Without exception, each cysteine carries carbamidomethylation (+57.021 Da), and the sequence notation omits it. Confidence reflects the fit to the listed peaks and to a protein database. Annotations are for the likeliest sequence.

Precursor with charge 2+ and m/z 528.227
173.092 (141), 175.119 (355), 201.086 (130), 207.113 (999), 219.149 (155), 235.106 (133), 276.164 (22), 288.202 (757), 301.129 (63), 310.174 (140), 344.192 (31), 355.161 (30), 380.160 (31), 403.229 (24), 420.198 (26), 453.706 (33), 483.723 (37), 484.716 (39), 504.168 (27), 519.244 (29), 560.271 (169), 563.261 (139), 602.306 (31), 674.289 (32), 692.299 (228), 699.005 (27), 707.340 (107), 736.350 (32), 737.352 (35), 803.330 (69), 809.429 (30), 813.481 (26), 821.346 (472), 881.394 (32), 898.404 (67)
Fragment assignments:
175.119,y1+
288.202,y2+
403.229,y3+
563.261,y4+
692.299,y5+
821.346,y6+
484.716,y7++
235.106,b2+
674.289,y5-H2O+
803.330,y6-H2O+
207.113,a2+
Hits:
#1 SFEECDIR | almost certain
Mods: only the fixed ones
Share of listed intensity explained: 69%
Cleavages seen: 7 of 7
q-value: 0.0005
Organism: Salmo salar
Precursor neutral mass: 1054.439 Da
Residues whose order the peaks leave open: none

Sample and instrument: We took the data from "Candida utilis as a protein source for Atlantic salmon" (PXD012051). The biological material was derived from Salmo salar. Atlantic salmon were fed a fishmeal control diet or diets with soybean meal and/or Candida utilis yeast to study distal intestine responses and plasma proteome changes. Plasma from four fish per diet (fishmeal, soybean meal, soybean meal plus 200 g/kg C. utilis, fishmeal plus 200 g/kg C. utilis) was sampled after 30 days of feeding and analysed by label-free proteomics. Sample conditions: material: blood plasma. The protein sample was treated with trypsin for digestion. Which instrument? Q Exactive.